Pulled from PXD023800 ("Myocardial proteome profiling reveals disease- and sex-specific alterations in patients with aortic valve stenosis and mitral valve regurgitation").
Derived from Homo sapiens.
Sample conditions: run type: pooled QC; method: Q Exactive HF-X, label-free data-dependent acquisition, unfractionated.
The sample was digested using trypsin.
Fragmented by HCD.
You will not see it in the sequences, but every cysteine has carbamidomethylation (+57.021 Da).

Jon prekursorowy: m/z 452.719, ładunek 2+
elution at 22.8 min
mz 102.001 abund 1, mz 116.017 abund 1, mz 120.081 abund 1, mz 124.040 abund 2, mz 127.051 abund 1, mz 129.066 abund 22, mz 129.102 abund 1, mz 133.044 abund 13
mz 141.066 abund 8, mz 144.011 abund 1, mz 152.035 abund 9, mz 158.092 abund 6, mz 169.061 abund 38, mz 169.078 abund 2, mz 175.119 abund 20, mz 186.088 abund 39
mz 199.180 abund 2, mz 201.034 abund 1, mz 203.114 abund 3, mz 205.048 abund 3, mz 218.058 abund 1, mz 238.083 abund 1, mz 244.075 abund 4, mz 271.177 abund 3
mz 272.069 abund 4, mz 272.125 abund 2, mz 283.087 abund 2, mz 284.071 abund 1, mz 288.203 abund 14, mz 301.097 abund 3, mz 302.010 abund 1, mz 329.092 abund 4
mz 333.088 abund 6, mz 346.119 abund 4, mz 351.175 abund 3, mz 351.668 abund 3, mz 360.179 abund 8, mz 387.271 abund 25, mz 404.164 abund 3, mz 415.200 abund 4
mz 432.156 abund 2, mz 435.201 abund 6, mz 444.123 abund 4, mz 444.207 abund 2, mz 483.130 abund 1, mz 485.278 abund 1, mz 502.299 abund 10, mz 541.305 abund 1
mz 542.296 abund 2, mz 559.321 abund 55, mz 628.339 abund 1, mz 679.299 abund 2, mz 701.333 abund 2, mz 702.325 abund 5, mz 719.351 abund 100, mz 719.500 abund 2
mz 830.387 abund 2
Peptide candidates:
1. GQCGDVLR	almost certain
Modified residues: only the fixed ones | Chemical formula: C35H61N13O13S | Calculated monoisotopic mass: 903.4233 Da | Intensity explained: 79% | Cleavages seen: 6 of 7 | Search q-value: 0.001
Fragment assignments:
mz 102.001 abund 1 ?, mz 116.017 abund 1 ?, mz 120.081 abund 1 ?, mz 124.040 abund 2 ?, mz 127.051 abund 1 ?, mz 129.066 abund 22 ?, mz 129.102 abund 1 ?, mz 133.044 abund 13 imm C(cam)
mz 141.066 abund 8 ?, mz 144.011 abund 1 ?, mz 152.035 abund 9 ?, mz 158.092 abund 6 a2, mz 169.061 abund 38 b2-NH3, mz 169.078 abund 2 ?, mz 175.119 abund 20 y1, mz 186.088 abund 39 b2
mz 199.180 abund 2 ?, mz 201.034 abund 1 ?, mz 203.114 abund 3 ?, mz 205.048 abund 3 ?, mz 218.058 abund 1 int. CG, mz 238.083 abund 1 ?, mz 244.075 abund 4 ?, mz 271.177 abund 3 y2-NH3
mz 272.069 abund 4 ?, mz 272.125 abund 2 int. GDV, mz 283.087 abund 2 ?, mz 284.071 abund 1 ?, mz 288.203 abund 14 y2, mz 301.097 abund 3 ?, mz 302.010 abund 1 ?, mz 329.092 abund 4 b3-NH3
mz 333.088 abund 6 int. CGD, mz 346.119 abund 4 b3, mz 351.175 abund 3 y6-H2O(2+), mz 351.668 abund 3 y6-NH3(2+), mz 360.179 abund 8 y6(2+), mz 387.271 abund 25 y3, mz 404.164 abund 3 ?, mz 415.200 abund 4 y7-H2O(2+)
mz 432.156 abund 2 int. CGDV, mz 435.201 abund 6 ?, mz 444.123 abund 4 ?, mz 444.207 abund 2 prec-NH3(2+), mz 483.130 abund 1 ?, mz 485.278 abund 1 ?, mz 502.299 abund 10 y4, mz 541.305 abund 1 y5-H2O
mz 542.296 abund 2 y5-NH3, mz 559.321 abund 55 y5, mz 628.339 abund 1 ?, mz 679.299 abund 2 ?, mz 701.333 abund 2 ?, mz 702.325 abund 5 y6-NH3, mz 719.351 abund 100 y6, mz 719.500 abund 2 ?
mz 830.387 abund 2 y7-NH3